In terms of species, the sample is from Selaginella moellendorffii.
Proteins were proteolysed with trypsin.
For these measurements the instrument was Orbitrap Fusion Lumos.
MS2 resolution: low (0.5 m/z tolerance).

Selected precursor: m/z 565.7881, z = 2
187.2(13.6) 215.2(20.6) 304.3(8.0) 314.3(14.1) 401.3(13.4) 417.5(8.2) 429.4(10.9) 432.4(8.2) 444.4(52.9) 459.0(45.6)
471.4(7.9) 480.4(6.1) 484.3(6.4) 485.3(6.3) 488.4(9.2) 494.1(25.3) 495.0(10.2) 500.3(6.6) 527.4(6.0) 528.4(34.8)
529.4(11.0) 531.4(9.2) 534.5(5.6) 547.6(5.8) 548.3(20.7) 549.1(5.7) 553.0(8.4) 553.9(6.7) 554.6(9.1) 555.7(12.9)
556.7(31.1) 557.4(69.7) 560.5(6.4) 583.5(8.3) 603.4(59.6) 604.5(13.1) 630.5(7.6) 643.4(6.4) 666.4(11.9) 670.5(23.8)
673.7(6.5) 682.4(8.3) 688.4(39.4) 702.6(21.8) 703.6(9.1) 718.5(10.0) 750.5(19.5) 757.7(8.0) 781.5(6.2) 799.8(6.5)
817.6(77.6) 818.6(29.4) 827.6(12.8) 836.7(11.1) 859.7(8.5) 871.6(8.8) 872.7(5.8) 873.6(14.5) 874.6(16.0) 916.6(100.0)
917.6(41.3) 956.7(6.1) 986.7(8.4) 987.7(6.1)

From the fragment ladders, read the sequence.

Taking the precursor at m/z 565.7881 with its charge of 2+, we get a neutral mass of 1129.562 Da.

y ions: C-terminus first, starting mass water plus a proton (19.018):
y2 304.3: +285.3 = a gap (could be E + R, or V + W, in either order)
y3 417.5: +113.2 = L/I
y4 488.4: +70.9 = A
y5 603.4: +115.0 = D
y6 702.6: +99.2 = V
y7 817.6: +115.0 = D
y8 916.6: +99.0 = V
From the final y ion to the whole peptide (MH+): 214.0 = a gap (could be D + V, or L/I + T, in either order)

b series | from N-terminus | start H+ (1.007):
b2 215.2: +214.2 = a gap (could be D + V, or L/I + T, in either order)
b3 314.3: +99.1 = V
b4 429.4: +115.1 = D
b5 528.4: +99.0 = V
b6 643.4: +115.0 = D
b8 827.6: +184.2 = a gap (could be A + L/I, or P + S, in either order)
b9 956.7: +129.1 = E
From the final b ion to the full peptide (MH+, water subtracted): 155.9 = R

These steps get as far as [214.2 Da]VDVDALER, leaving the gaps open. Leu and Ile weigh the same, so both are written L.

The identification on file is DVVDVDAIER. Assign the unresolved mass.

DV accounts for the 214.2 gap (calc. 214.095).
Total: 1129.562 Da calculated, 1129.562 Da from the precursor.

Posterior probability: 99%
Assignments:
m/z 187.2: a2
m/z 215.2: b2
m/z 304.3: y2
m/z 314.3: b3
m/z 401.3: a4
m/z 417.5: y3
m/z 429.4: b4
m/z 459.0: y8++
m/z 471.4: y4-NH3
m/z 488.4: y4
m/z 528.4: b5
m/z 529.4: b5 iso1
m/z 556.7: p-H2O++
m/z 603.4: y5
m/z 604.5: y5 iso1
m/z 643.4: b6
m/z 702.6: y6
m/z 703.6: y6 iso1
m/z 817.6: y7
m/z 818.6: y7 iso1
m/z 827.6: b8
m/z 916.6: y8
m/z 917.6: y8 iso1
m/z 956.7: b9